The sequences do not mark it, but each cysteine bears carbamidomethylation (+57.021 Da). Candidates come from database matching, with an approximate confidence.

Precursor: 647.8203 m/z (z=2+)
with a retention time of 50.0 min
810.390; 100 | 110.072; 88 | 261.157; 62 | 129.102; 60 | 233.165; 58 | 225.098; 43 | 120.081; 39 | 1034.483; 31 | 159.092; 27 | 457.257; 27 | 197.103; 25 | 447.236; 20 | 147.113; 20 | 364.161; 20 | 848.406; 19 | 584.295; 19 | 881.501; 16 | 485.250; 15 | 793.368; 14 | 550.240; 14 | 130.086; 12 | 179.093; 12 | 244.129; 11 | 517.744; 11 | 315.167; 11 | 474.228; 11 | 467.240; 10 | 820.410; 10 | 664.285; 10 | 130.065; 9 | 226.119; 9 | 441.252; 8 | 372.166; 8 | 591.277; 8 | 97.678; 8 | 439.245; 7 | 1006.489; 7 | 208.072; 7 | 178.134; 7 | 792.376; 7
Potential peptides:
- IFSHPEHWNK: secure, 99%
Mods: none
Formula: C61H83N17O15
Calculated mass: 1293.6255 Da
Species: Leishmania tarentolae
Neutral mass: 1293.626 Da
Order not shown by the fragments: P5-E6
Peak annotations: 147.113 is y1 | 447.236 is y3 | 584.295 is y4 | 810.390 is y6 | 474.228 is y7^2 | 591.277 is y9^2 | 261.157 is b2 | 485.250 is b4 | 848.406 is b7 | 1034.483 is b8 | 517.744 is b8^2 | 129.102 is y1-H2O | 130.086 is y1-NH3 | 244.129 is y2-NH3 | 792.376 is y6-H2O | 793.368 is y6-NH3 | 467.240 is b4-H2O | 233.165 is a2 | 457.257 is a4 | 820.410 is a7 | 1006.489 is a8 | 197.103 is int SH-CO | 225.098 is int SH | 364.161 is int HPE | 372.166 is int FSH | 550.240 is int PEHW | 664.285 is int PEHWN | 110.072 is immonium H | 120.081 is immonium F | 159.092 is immonium W

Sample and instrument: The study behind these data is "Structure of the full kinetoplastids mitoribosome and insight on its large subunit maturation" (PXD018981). The study's record names Leishmania tarentolae and Trypanosoma cruzi cruzi. Proteins were digested with trypsin. Instrument and fragmentation method: Q Exactive, HCD.